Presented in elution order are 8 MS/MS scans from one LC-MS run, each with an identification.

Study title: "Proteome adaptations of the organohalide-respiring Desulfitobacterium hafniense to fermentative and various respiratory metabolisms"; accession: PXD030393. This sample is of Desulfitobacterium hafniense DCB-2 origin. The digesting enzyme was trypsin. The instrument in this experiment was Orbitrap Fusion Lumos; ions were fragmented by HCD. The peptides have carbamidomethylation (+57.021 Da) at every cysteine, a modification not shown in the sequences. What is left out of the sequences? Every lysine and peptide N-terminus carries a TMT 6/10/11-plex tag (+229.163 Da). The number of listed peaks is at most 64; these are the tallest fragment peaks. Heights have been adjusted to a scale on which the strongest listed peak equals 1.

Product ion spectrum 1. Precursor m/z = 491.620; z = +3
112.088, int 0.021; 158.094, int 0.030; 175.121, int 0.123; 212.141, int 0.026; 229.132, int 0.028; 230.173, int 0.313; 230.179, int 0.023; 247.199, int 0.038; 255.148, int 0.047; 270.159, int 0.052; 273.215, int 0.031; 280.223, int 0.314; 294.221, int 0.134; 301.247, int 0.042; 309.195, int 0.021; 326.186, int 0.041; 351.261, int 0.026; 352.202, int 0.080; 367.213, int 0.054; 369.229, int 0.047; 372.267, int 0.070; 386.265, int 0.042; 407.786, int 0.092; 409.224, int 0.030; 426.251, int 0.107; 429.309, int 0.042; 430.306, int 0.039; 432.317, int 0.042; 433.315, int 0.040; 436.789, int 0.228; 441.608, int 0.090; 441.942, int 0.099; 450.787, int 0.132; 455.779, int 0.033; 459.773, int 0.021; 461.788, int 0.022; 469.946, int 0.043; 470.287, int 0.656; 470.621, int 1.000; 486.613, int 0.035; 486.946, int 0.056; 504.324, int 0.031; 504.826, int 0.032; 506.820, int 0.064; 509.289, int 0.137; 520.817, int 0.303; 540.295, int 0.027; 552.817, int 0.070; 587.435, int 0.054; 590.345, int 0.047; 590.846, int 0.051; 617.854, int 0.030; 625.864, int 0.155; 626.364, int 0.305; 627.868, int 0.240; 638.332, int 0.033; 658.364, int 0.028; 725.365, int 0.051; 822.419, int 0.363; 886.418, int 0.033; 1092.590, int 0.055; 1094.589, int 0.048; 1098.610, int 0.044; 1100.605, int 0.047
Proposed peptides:
1. KPSEM(+15.99)GPPR	0.90
Peak annotations: 175.121 = y1; 369.229 = y3; 426.251 = y4; 886.418 = y8; 587.435 = b1; 294.221 = b1++; 386.265 = b3++; 450.787 = b4++; 552.817 = b6++; 158.094 = y1-NH3; 255.148 = y2-NH3; 352.202 = y3-NH3; 409.224 = y4-NH3; 509.289 = y5-CH4SO; 638.332 = y6-CH4SO; 725.365 = y7-CH4SO; 822.419 = y8-CH4SO; 470.287 = p-CH4SO+++; 112.088 = imm. R-NH3; 230.173 = intact tag; 470.621 = p-CH4SO+++ 13C

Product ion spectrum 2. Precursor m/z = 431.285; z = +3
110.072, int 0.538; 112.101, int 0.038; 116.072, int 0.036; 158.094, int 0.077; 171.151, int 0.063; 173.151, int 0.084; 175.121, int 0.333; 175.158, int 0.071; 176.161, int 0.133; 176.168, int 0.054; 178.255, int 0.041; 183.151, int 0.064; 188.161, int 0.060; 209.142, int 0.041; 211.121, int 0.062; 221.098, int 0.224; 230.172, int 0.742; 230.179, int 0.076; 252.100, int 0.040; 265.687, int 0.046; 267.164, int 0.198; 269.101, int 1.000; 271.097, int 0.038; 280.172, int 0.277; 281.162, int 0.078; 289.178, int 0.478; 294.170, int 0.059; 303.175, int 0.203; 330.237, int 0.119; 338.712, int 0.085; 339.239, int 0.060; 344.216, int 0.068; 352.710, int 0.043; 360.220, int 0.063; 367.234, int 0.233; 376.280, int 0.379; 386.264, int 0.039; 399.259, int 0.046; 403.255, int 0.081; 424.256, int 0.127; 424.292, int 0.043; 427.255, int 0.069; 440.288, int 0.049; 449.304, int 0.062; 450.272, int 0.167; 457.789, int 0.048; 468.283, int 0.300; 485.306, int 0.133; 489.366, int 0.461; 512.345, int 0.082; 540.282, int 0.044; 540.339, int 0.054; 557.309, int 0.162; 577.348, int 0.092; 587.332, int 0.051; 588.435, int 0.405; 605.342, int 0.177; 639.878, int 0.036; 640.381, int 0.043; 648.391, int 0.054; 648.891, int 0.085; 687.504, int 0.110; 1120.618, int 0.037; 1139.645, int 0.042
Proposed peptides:
1. HTHVVLK	0.99
Peak annotations: 376.280 = y1; 489.366 = y2; 588.435 = y3; 687.504 = y4; 367.234 = b1; 468.283 = b2; 605.342 = b3; 303.175 = b3++; 352.710 = b4++; 450.272 = b2-H2O; 587.332 = b3-H2O; 294.170 = b3-H2O++; 339.239 = a1; 440.288 = a2; 577.348 = a3; 110.072 = imm. H; 230.172 = intact tag

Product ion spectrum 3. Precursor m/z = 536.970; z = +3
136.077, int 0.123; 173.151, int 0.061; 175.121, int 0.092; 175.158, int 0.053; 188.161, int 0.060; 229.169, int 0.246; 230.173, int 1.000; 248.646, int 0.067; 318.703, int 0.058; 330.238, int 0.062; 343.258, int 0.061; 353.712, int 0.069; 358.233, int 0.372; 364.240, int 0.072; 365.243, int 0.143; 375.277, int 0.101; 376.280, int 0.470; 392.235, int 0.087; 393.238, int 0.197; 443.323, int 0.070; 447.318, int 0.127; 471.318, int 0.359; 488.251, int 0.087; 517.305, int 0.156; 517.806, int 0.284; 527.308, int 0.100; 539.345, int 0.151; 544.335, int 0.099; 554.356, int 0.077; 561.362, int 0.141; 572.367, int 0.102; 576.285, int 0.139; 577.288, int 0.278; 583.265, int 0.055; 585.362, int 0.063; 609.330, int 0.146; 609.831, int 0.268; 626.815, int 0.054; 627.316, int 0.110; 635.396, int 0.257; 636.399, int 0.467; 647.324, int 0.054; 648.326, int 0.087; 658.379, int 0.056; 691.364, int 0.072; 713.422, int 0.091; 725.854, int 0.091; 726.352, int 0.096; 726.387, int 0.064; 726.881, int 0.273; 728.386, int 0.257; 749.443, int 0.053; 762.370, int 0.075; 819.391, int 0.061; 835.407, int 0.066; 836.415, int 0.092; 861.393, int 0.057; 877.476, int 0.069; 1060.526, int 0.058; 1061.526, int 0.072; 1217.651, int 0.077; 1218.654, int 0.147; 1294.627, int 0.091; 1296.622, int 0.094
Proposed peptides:
1. LQNQM(+15.99)STGQK	0.99
Peak annotations: 376.280 = y1; 561.362 = y3; 749.443 = y5; 343.258 = b1; 471.318 = b2; 585.362 = b3; 713.422 = b4; 544.335 = y3-NH3; 443.323 = a2; 230.173 = intact tag

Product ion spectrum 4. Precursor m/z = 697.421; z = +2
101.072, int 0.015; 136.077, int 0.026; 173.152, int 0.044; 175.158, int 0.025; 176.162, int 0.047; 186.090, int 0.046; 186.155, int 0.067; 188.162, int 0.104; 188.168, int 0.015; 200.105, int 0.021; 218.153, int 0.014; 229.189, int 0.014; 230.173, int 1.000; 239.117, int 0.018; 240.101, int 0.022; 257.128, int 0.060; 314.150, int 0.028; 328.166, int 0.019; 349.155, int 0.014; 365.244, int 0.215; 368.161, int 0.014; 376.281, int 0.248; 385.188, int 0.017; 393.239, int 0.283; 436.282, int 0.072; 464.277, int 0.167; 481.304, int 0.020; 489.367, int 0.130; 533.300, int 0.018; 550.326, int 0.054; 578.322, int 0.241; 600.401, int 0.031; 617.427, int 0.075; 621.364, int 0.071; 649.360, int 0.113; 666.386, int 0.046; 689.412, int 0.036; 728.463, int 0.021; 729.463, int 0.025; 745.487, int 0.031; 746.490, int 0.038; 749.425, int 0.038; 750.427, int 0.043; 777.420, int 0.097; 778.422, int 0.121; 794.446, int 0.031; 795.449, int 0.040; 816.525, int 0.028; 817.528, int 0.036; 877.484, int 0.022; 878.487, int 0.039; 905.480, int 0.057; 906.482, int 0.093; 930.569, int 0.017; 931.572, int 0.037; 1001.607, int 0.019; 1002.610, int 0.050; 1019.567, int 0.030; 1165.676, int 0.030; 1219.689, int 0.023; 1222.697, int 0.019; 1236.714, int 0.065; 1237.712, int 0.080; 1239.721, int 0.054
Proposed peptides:
1. YANAQQLK	0.99
Peak annotations: 376.281 = y1; 489.367 = y2; 617.427 = y3; 745.487 = y4; 816.525 = y5; 930.569 = y6; 1001.607 = y7; 393.239 = b1; 464.277 = b2; 578.322 = b3; 649.360 = b4; 777.420 = b5; 905.480 = b6; 600.401 = y3-NH3; 728.463 = y4-NH3; 365.244 = a1; 436.282 = a2; 550.326 = a3; 621.364 = a4; 749.425 = a5; 877.484 = a6; 186.090 = internal-AN; 200.105 = internal-AQ; 257.128 = internal-QQ; 314.150 = internal-NAQ; 328.166 = internal-AQQ; 385.188 = internal-ANAQ; 101.072 = imm. Q; 136.077 = imm. Y; 230.173 = intact tag

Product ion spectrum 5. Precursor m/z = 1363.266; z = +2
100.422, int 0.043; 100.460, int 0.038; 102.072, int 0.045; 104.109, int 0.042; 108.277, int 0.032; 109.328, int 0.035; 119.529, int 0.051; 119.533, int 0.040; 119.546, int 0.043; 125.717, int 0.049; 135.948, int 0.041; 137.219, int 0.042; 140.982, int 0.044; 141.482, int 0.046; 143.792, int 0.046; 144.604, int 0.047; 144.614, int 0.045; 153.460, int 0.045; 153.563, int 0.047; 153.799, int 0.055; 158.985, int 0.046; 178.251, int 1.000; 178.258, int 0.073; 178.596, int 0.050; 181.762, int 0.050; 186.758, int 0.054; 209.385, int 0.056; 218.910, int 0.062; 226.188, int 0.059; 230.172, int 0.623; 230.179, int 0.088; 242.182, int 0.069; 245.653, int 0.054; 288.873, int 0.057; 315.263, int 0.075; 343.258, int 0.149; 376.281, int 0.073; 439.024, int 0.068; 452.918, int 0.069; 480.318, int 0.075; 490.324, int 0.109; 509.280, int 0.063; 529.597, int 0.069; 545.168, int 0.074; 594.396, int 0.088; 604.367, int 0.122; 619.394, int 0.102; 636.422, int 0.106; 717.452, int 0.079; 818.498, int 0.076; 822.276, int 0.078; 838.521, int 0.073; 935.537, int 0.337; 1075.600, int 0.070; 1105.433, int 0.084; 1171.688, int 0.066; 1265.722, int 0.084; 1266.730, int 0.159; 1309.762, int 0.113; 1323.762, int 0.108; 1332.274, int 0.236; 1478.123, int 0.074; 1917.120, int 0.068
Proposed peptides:
1. IHRPSDTSAVGPM(+15.99)LVTTLNNK	0.90
Peak annotations: 376.281 = y1; 490.324 = y2; 604.367 = y3; 717.452 = y4; 818.498 = y5; 343.258 = b1; 480.318 = b2; 636.422 = b3; 935.537 = b6; 619.394 = b3-NH3; 315.263 = a1; 230.172 = intact tag

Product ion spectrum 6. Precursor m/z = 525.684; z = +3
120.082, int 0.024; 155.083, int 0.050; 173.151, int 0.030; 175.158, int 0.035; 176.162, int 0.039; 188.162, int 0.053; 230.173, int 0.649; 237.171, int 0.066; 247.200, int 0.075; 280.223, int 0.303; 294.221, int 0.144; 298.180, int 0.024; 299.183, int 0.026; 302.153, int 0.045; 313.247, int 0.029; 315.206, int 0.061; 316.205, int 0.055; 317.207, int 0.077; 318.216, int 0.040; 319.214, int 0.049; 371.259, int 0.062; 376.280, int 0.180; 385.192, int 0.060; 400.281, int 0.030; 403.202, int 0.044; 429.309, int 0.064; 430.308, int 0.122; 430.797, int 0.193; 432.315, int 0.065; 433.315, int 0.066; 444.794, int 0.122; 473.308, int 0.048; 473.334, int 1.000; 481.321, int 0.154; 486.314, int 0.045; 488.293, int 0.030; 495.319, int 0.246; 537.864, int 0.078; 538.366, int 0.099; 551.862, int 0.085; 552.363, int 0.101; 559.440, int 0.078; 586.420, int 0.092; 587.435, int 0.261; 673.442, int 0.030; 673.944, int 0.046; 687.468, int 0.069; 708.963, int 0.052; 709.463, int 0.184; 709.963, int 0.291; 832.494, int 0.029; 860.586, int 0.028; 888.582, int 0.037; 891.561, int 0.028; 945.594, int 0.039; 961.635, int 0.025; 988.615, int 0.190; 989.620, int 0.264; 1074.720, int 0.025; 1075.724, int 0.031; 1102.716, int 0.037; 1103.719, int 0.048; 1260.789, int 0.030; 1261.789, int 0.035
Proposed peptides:
1. KPGFTLPK	0.99
Peak annotations: 376.280 = y1; 473.334 = y2; 237.171 = y2++; 586.420 = y3; 687.468 = y4; 891.561 = y6; 988.615 = y7; 587.435 = b1; 294.221 = b1++; 371.259 = b3++; 888.582 = b4; 444.794 = b4++; 495.319 = b5++; 1102.716 = b6; 551.862 = b6++; 486.314 = b5-H2O++; 559.440 = a1; 860.586 = a4; 1074.720 = a6; 155.083 = internal-PG; 302.153 = internal-PGF; 403.202 = internal-PGFT; 120.082 = imm. F; 230.173 = intact tag; 552.363 = b6++ 13C; 1075.724 = a6 13C; 1103.719 = b6 13C

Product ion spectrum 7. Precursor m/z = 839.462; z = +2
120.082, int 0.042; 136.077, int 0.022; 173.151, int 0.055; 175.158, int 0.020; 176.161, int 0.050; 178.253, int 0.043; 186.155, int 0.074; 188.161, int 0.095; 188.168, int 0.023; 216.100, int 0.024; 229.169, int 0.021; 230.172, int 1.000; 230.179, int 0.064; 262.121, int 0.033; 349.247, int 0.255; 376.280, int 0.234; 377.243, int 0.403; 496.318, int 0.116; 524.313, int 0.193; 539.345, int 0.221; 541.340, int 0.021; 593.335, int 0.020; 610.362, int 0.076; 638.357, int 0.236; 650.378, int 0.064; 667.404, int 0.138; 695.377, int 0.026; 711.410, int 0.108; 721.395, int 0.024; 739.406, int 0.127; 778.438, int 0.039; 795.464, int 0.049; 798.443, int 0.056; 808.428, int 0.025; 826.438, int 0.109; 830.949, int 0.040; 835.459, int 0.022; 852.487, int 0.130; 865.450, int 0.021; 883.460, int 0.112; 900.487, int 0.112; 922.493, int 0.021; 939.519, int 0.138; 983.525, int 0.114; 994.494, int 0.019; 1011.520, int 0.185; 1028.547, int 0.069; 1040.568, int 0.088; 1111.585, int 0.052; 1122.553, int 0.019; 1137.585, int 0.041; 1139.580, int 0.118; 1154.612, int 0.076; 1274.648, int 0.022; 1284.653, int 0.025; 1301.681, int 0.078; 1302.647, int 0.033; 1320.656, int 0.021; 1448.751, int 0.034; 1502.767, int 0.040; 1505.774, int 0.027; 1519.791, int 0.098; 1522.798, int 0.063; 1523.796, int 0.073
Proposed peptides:
1. FFNTSGQQYK	0.99
Peak annotations: 376.280 = y1; 539.345 = y2; 667.404 = y3; 795.464 = y4; 852.487 = y5; 939.519 = y6; 1040.568 = y7; 1154.612 = y8; 1301.681 = y9; 377.243 = b1; 524.313 = b2; 638.357 = b3; 739.406 = b4; 826.438 = b5; 883.460 = b6; 1011.520 = b7; 1139.580 = b8; 1302.647 = b9; 650.378 = y3-NH3; 778.438 = y4-NH3; 835.459 = y5-NH3; 922.493 = y6-NH3; 1137.585 = y8-NH3; 1284.653 = y9-NH3; 721.395 = b4-H2O; 808.428 = b5-H2O; 865.450 = b6-H2O; 994.494 = b7-NH3; 1122.553 = b8-NH3; 349.247 = a1; 496.318 = a2; 610.362 = a3; 711.410 = a4; 798.443 = a5; 983.525 = a7; 1111.585 = a8; 1274.648 = a9; 830.949 = p-NH3++; 216.100 = internal-NT; 262.121 = internal-FN; 120.082 = imm. F; 136.077 = imm. Y; 230.172 = intact tag

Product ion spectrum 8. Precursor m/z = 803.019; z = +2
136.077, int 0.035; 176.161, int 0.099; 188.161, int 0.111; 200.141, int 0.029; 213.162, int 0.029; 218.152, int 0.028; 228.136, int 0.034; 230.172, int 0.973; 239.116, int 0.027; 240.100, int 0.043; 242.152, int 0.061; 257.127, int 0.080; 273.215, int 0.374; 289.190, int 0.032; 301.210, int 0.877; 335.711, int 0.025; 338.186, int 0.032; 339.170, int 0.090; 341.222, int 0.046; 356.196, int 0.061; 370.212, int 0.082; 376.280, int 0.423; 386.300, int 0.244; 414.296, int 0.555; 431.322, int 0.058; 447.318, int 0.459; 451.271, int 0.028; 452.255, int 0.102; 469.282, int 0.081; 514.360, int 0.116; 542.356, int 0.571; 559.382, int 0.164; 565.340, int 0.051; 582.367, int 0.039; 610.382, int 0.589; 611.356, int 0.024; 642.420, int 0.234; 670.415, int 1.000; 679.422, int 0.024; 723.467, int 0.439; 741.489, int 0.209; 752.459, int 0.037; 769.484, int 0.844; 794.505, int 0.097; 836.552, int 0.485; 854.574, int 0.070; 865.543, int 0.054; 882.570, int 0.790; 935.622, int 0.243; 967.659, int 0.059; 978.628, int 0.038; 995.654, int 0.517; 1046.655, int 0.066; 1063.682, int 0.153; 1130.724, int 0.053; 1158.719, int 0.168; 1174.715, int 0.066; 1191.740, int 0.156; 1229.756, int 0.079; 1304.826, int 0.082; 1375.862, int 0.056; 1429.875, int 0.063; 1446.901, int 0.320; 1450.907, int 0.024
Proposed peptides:
1. AIQQVLLYAK	0.99
Peak annotations: 376.280 = y1; 447.318 = y2; 610.382 = y3; 723.467 = y4; 836.552 = y5; 935.622 = y6; 1063.682 = y7; 1191.740 = y8; 1304.826 = y9; 301.210 = b1; 414.296 = b2; 542.356 = b3; 670.415 = b4; 769.484 = b5; 882.570 = b6; 995.654 = b7; 1158.719 = b8; 1229.756 = b9; 1046.655 = y7-NH3; 1174.715 = y8-NH3; 752.459 = b5-NH3; 865.543 = b6-NH3; 978.628 = b7-NH3; 273.215 = a1; 386.300 = a2; 514.360 = a3; 642.420 = a4; 741.489 = a5; 854.574 = a6; 967.659 = a7; 1130.724 = a8; 794.505 = p-NH3++; 200.141 = internal-QV-CO; 213.162 = internal-VL; 228.136 = internal-QV; 242.152 = internal-IQ; 257.127 = internal-QQ; 341.222 = internal-QVL; 356.196 = internal-QQV; 370.212 = internal-IQQ; 469.282 = internal-IQQV; 136.077 = imm. Y; 230.172 = intact tag